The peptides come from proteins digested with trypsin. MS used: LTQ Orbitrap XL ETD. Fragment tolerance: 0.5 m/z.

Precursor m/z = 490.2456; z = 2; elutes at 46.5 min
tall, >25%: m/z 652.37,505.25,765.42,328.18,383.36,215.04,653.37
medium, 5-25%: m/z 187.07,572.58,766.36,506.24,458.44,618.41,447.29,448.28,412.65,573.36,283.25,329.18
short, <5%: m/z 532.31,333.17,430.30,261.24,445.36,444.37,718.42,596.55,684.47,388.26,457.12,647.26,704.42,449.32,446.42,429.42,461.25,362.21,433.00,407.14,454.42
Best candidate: DVLFGDSAR
Estimated probability: 99%
Mods: none
Molecular formula: C42H66N12O15
Theoretical neutral mass: 978.4771 Da
Neutral mass: 978.477 Da
Order not fixed by the main ion series: D1-V2, S7-R9
Annotated peaks: y3 (333.17), y4 (448.28), y5 (505.25), y6 (652.37), y7 (765.42), y7++ (383.36), b2 (215.04), b3 (328.18), b5 (532.31), b6 (647.26), y4-H2O (430.30), a2 (187.07), a4 (447.29), y4 iso1 (449.32), y5 iso1 (506.24), y6 iso1 (653.37), y7 iso1 (766.36)